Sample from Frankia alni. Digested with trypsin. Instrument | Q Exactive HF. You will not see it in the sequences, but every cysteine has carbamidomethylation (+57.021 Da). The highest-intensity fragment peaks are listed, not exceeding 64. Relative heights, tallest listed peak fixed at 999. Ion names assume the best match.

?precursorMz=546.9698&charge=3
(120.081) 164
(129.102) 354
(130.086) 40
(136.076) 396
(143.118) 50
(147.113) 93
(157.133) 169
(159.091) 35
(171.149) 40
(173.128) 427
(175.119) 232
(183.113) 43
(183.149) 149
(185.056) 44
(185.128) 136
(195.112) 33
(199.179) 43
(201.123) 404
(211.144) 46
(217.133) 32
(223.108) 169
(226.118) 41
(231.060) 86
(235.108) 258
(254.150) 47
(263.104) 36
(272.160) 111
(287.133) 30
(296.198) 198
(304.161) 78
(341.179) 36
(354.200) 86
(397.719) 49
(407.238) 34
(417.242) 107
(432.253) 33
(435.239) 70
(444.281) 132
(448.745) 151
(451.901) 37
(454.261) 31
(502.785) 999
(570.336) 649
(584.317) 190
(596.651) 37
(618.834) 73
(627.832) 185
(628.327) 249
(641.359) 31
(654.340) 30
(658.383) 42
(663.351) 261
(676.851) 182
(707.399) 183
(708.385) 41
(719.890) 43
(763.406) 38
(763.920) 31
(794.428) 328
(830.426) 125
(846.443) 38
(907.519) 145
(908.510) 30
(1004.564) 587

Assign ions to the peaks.
136.076 (imm Y), 157.133 (internal LA-CO), 173.128 (a2), 175.119 (y1), 183.113 (b2-H2O), 183.149 (internal PL-CO), 185.128 (internal LA), 201.123 (b2), 211.144 (internal PL), 254.150 (internal SLA-H2O), 272.160 (internal SLA), 296.198 (b3-H2O), 354.200 (y6 2+), 397.719 (y7 2+), 435.239 (internal PLSH), 454.261 (y8 2+), 502.785 (y9 2+), 570.336 (y5), 584.317 (y10 2+), 618.834 (y11-H2O 2+), 627.832 (y11 2+), 654.340 (y12-H2O 2+), 663.351 (y12 2+), 707.399 (y6), 719.890 (y13 2+), 763.406 (y14 2+), 794.428 (y7), 907.519 (y8), 1004.564 (y9)

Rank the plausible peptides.
LSLASYPLSHPVQAR - 99%

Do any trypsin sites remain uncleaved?
No, none.

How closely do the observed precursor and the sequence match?
Expected m/z 546.9703; deviation -0.8 ppm.

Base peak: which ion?
That peak, m/z 502.785, is y9 2+: the last 9 residues (PLSHPVQAR), charge 2+.

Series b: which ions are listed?
b2.